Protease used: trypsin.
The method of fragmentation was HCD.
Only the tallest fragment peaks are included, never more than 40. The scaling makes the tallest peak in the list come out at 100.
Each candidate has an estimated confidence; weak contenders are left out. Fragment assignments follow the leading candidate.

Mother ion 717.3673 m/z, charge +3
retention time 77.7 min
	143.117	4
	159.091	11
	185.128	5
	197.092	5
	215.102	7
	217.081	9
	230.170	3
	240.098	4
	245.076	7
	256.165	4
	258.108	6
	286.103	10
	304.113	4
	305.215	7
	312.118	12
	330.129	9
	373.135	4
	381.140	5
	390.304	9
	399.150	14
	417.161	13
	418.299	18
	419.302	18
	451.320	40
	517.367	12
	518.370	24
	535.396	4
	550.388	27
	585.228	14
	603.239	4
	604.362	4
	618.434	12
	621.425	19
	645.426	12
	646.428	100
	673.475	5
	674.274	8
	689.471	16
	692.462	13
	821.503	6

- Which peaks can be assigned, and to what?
  159.091 is imm. W, 197.092 is b2-H2O+, 215.102 is b2+, 256.165 is int(ALA), 286.103 is int(TDS-H2O), 304.113 is int(TDS), 305.215 is intact tag, 312.118 is b3-H2O+, 330.129 is b3+, 373.135 is int(DEQ), 399.150 is b4-H2O+, 417.161 is b4+, 451.320 is y1+, 550.388 is y2+, 585.228 is b5-H2O+, 603.239 is b5+, 621.425 is y3+, 674.274 is b6+, 692.462 is y4+, 821.503 is y5+

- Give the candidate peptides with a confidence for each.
  1) [Acetyl]-ATDSWALAVDEQEAAVK[TMTpro] | 0.99

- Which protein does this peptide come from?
  ATP-dependent RNA helicase DDX19A (DDX19A, Q9NUU7), residues 2 to 18.

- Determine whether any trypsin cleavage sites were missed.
  Missed cleavages: none.

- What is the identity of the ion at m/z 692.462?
  The peak at m/z 692.462 is y4+: the last 4 residues (AAVK), charge 1+.